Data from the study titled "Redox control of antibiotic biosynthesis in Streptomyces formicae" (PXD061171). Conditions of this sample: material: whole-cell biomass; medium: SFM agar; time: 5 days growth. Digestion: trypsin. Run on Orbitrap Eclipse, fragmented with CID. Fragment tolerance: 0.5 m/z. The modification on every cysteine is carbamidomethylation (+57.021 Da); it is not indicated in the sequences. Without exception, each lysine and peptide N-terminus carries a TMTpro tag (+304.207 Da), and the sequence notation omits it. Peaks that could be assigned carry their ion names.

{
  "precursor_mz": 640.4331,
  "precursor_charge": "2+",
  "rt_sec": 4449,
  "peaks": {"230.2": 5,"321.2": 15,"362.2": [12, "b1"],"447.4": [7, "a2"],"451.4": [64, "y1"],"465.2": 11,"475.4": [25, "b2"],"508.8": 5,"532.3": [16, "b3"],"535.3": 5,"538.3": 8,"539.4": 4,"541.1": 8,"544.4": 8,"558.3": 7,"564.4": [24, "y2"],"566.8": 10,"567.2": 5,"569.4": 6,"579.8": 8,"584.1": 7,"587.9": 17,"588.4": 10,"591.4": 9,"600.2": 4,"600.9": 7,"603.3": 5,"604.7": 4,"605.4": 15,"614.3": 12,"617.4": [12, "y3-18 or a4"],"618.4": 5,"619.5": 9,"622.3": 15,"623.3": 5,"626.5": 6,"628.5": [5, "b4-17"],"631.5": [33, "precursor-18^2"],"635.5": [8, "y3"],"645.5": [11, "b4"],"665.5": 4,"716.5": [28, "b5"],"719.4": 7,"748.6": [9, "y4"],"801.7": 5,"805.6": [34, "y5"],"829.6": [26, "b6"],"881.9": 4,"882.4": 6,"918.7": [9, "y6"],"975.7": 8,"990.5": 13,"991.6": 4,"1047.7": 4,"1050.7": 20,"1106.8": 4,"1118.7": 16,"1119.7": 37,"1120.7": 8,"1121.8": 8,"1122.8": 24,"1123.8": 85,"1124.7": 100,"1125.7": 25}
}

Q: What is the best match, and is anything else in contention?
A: {"GIGLALK": "99%"}

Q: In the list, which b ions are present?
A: b1, b2, b3, b4, b5 and b6.